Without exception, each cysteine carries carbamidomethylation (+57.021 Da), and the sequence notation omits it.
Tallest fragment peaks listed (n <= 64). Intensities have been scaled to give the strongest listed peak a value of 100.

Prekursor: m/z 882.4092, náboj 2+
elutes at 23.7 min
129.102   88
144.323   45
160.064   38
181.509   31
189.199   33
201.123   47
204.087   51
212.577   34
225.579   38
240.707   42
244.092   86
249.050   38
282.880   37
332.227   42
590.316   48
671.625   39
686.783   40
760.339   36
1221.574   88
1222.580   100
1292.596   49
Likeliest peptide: VEQDAGCLETAEEGKK
P(correct): 90%
Calculated monoisotopic mass: 1762.8043 Da; Precursor error: -0.3 ppm; Bonds covered: 4 of 15; Protein's organism: Sparus aurata
Explained peaks: 129.102 y1-H2O | 201.123 a2 | 244.092 int. DAG | 332.227 y3 | 590.316 y5 | 1221.574 y11 | 1222.580 y11+i | 1292.596 y12

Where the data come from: The sample was prepared from Sparus aurata. The sample: material: skin mucus; treatment: hypoxia. enzyme=trypsin. Mass spectrometer used: Q Exactive.